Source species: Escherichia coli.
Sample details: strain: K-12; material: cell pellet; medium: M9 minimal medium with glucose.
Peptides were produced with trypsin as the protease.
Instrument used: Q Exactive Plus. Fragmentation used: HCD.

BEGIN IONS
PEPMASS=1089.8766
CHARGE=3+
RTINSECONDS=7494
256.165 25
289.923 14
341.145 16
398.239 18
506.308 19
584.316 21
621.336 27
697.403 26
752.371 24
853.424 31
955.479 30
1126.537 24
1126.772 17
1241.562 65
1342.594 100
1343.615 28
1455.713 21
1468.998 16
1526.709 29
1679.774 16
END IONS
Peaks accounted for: y4 506.308; y5 621.336; y6 752.371; y7 853.424; y9 1126.537; y10 1241.562; y11 1342.594; y12 1455.713; y13 1526.709; b3 256.165; b5 398.239; b6 584.316; b7 697.403; b9 955.479; int PDQ 341.145
Peptide: AALAAWLEEYPDQLGIALTDC[Carbamidomethyl]ITMDAFLR (firm)
Mods: carbamidomethylation on C21 | Formula: C147H227N35O45S2 | Calculated mass: 3266.5992 Da | Matched intensity: 84% | Backbone bonds with an ion: 14 of 28 | Species: Escherichia coli | Residues the ladder does not order: A1-L3, Y10-I16, C21-I22, A26-R29